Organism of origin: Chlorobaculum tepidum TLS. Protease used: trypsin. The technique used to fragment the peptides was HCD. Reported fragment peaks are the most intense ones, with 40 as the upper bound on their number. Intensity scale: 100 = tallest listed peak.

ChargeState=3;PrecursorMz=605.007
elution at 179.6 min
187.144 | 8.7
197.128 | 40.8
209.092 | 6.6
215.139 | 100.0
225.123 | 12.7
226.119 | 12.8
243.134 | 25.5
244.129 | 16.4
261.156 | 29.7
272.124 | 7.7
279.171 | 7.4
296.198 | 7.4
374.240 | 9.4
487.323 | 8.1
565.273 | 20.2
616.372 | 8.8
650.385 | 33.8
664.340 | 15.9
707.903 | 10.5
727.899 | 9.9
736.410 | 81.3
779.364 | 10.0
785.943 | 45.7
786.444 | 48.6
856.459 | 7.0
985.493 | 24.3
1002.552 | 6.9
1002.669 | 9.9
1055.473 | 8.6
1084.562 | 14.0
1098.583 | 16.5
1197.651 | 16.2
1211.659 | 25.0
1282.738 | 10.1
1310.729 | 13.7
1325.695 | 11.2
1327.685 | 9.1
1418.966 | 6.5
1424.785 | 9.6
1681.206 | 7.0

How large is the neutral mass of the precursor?
Mass (neutral) 1811.999 Da, computed as (m/z − 1.00728) × 3.

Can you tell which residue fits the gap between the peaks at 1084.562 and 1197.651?
Spacing 113.089 -> leucine or isoleucine (L/I), residue mass 113.084.

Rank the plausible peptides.
1. EIVGDSIDRVLELLNK | very high, 99%

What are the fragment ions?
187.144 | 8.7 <?>
197.128 | 40.8 <?>
209.092 | 6.6 <?>
215.139 | 100.0 <a2>
225.123 | 12.7 <b2-H2O>
226.119 | 12.8 <?>
243.134 | 25.5 <b2>
244.129 | 16.4 <y2-NH3>
261.156 | 29.7 <y2>
272.124 | 7.7 <VGD internal>
279.171 | 7.4 <?>
296.198 | 7.4 <?>
374.240 | 9.4 <y3>
487.323 | 8.1 <y4>
565.273 | 20.2 <?>
616.372 | 8.8 <y5>
650.385 | 33.8 <y11++>
664.340 | 15.9 <?>
707.903 | 10.5 <y12++>
727.899 | 9.9 <y13-NH3++>
736.410 | 81.3 <y13++>
779.364 | 10.0 <?>
785.943 | 45.7 <y14++>
786.444 | 48.6 <y14++ 13C>
856.459 | 7.0 <?>
985.493 | 24.3 <b9>
1002.552 | 6.9 <?>
1002.669 | 9.9 <?>
1055.473 | 8.6 <?>
1084.562 | 14.0 <b10>
1098.583 | 16.5 <?>
1197.651 | 16.2 <b11>
1211.659 | 25.0 <?>
1282.738 | 10.1 <y11-NH3>
1310.729 | 13.7 <?>
1325.695 | 11.2 <?>
1327.685 | 9.1 <?>
1418.966 | 6.5 <?>
1424.785 | 9.6 <?>
1681.206 | 7.0 <?>

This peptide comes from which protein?
Ferritin/DPS domain-containing protein (CT1328, Q8KCT3), residues 7 to 22.

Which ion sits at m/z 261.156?
Ion y2 is the peak at m/z 261.156: the last 2 residues (NK), charge 1+.

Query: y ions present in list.
y2, y3, y4, y5, y11, y12, y13 and y14.

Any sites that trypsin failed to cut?
Count: 1. Location: after R9.